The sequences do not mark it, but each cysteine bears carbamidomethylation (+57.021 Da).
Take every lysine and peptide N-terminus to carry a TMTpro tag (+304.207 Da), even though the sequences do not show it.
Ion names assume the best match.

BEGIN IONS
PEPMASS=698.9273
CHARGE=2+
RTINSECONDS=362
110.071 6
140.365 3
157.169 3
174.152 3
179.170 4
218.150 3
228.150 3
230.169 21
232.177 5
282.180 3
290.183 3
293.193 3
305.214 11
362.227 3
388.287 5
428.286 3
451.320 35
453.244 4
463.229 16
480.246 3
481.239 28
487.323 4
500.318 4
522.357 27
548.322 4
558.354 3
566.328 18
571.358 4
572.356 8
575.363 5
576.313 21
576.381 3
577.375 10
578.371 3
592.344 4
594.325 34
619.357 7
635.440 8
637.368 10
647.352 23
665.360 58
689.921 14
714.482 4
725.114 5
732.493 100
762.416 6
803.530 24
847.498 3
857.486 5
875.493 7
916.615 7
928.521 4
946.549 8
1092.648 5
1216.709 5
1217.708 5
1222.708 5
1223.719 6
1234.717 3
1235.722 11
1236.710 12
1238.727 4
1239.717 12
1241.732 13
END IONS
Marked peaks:
  282.180 internal PAL
  305.214 tag ion
  451.320 y1
  566.328 a3
  576.313 b3-H2O
  594.325 b3
  635.440 y3
  637.368 a4
  647.352 b4-H2O
  665.360 b4
  689.921 precursor-H2O(2+)
  714.482 y4-H2O
  732.493 y4
  762.416 b5
  803.530 y5
  928.521 b7-H2O
Call: M[Oxidation]AAAPALK 0.60 / M[Oxidation]AAAPLAK 0.30

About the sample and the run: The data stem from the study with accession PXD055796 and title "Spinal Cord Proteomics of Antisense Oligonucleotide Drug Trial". The sample was sourced from Homo sapiens. The sample: run type: fraction series; material: spinal cord tissue; extract: high-pH reversed-phase peptide fraction; fraction: 24. Digestion enzyme: trypsin. MS instrument: Orbitrap Astral | fragmentation: HCD.